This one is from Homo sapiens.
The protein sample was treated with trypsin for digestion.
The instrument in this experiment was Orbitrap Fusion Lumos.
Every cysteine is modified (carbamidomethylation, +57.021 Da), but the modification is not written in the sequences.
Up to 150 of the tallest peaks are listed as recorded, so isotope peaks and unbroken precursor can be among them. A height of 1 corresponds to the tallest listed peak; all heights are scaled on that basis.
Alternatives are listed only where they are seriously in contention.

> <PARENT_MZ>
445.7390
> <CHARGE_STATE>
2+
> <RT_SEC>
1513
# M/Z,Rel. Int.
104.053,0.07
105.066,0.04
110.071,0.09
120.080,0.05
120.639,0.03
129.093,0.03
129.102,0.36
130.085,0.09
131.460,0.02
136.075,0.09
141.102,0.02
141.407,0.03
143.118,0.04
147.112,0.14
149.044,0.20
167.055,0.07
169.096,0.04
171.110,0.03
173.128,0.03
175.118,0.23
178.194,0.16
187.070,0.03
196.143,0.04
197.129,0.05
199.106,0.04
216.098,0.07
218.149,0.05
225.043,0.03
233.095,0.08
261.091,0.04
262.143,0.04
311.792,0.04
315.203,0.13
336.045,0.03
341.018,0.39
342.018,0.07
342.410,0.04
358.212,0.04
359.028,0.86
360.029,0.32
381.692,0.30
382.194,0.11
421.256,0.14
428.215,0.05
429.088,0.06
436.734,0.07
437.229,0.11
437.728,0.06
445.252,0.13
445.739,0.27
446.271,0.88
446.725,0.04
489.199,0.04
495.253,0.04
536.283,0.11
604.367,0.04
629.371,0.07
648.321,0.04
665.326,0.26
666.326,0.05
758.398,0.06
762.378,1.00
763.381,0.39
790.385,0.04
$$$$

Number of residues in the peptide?
7 residues long.

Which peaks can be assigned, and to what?
175.12 -> y1 +R, 421.26 -> y3 +FV, 536.28 -> y4 +D, 665.33 -> y5 +E, 762.38 -> y6 +P, 381.69 -> y6++, 436.73 -> precursor-H2O++, 437.23 -> precursor-NH3++, 445.74 -> precursor++, 489.20 -> internal PEDF, 120.08 -> imm F, 382.19 -> y6++ iso1, 437.73 -> precursor-NH3++ iso1, 666.33 -> y5 iso1, 763.38 -> y6 iso1

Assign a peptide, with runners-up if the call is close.
#1 KPEDFVR [firm, 99%]